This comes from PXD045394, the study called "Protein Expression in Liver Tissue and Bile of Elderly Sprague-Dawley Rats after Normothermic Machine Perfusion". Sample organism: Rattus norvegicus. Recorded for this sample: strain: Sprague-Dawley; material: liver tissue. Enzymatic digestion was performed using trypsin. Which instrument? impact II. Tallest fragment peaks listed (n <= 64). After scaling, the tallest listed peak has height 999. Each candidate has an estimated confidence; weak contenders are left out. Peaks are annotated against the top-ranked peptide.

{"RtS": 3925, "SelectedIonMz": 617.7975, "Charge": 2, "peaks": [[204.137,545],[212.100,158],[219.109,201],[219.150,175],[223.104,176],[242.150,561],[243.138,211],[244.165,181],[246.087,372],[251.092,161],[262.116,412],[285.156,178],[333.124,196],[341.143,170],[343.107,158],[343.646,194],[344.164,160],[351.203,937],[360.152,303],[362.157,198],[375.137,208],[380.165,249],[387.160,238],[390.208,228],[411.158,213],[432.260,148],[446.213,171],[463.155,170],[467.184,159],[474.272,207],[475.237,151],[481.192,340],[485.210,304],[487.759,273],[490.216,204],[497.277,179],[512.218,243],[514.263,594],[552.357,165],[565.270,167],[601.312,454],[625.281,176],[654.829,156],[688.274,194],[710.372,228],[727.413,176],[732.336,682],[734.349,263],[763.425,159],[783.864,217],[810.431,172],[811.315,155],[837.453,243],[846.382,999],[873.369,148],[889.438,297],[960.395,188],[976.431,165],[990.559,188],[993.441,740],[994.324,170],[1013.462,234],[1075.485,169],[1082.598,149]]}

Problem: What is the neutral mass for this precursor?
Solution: Take the m/z, subtract 1.00728, multiply what remains by 2, and you get 1233.580 Da.

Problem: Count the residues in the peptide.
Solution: The peptide has 11 residues.

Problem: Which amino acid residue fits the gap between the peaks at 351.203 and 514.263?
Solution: They sit 163.060 apart, and that matches tyrosine (Y) (residue mass 163.063).

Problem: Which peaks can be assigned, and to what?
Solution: y_7 at 846.38, y_3 at 351.20, y_8 at 993.44, y_6 at 732.34, y_4 at 514.26, b_3 at 242.15, y_2 at 204.14, b_9-H2O at 1013.46, NMS internal at 333.12, y_9-NH3 at 1075.49, y_8-NH3 at 976.43

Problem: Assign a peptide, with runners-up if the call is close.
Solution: AAVFNMSYFGK
Probability correct: 99%
Lower-ranked matches: nothing close

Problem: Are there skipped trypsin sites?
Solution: No missed sites.

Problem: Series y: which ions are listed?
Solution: y2, y3, y4, y6, y7 and y8.

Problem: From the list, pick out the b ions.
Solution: b3.